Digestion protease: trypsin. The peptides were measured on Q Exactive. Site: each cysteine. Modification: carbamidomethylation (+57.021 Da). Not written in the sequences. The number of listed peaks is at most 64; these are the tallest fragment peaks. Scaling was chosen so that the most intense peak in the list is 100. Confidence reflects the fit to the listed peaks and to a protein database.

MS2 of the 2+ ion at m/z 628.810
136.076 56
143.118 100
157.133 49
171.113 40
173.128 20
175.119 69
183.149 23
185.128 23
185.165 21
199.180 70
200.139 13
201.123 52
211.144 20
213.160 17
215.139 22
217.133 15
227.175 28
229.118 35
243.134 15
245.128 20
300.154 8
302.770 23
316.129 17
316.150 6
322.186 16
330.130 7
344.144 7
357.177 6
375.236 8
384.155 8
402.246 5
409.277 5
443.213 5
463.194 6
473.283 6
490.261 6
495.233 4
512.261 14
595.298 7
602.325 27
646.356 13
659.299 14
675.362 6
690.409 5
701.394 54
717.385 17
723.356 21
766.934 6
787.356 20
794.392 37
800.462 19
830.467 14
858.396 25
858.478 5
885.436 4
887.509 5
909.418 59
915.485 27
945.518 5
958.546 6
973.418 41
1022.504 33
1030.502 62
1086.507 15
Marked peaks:
175.12: y1 +R
322.19: y2 +F
512.26: y3 +W[+3.9949]
659.30: y4 +M[+15.9949]
787.36: y5 +Q
858.40: y6 +A
973.42: y7 +D
1086.51: y8 +L
171.11: b2 +GI
495.23: y3-NH3
595.30: y4-CH4SO
723.36: y5-CH4SO
794.39: y6-CH4SO
909.42: y7-CH4SO
1022.50: y8-CH4SO
143.12: a2
300.15: int LDA
Peptide: GILDAQM[+15.9949]W[+3.9949]FR [90%]
Calculated mass: 1255.6019 Da
Cleavages seen: 8 of 9
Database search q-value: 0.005
Neutral mass: 1255.605 Da
Stretches of unproven order: G1-I2